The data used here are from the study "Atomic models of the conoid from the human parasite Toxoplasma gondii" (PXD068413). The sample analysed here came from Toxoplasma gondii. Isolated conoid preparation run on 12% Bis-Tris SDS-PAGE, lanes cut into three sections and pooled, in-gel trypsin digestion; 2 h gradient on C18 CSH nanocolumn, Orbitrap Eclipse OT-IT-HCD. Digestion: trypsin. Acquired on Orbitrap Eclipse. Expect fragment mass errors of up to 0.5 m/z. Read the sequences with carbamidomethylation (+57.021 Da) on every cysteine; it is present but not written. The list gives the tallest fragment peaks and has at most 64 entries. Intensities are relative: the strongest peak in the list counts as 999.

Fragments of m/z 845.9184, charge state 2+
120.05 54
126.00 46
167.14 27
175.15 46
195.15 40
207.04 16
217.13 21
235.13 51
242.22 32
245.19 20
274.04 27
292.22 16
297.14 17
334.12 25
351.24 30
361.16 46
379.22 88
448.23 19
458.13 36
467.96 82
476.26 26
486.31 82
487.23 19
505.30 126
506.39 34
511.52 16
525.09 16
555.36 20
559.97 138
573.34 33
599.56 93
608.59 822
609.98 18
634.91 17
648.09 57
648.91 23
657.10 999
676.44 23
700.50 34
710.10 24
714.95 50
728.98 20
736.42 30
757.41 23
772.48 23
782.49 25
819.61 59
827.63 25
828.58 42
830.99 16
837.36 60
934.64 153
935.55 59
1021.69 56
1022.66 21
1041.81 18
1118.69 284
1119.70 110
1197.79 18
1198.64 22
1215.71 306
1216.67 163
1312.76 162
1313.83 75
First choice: FSGSPPPSPTHISSHR (prob. 99%)
Theoretical neutral mass: 1689.8223 Da; Mass error: -0.0 ppm; Matched intensity: 83%; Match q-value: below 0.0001; Residues the ladder does not order: P9-T10, H11-I12, S13-H15
Peak assignments: 175.15 is y1, 217.13 is b2-H2O, 235.13 is b2, 274.04 is b3-H2O, 292.22 is b3, 351.24 is a4, 361.16 is b4-H2O, 379.22 is b4, 458.13 is b5-H2O, 467.96 is y8++, 476.26 is b5, 486.31 is y4, 487.23 is y4 M+1, 555.36 is b6-H2O, 559.97 is y10++, 573.34 is b6, 599.56 is y11-H2O++ or y5, 608.59 is y11++, 657.10 is y12++, 700.50 is y13++, 728.98 is y14++, 736.42 is y6, 757.41 is b8, 772.48 is y15++, 819.61 is y7-H2O, 934.64 is y8, 935.55 is y8 M+1, 1021.69 is y9, 1022.66 is y9 M+1, 1118.69 is y10, 1119.70 is y10 M+1, 1198.64 is y11-NH3, 1215.71 is y11, 1216.67 is y11 M+1, 1312.76 is y12, 1313.83 is y12 M+1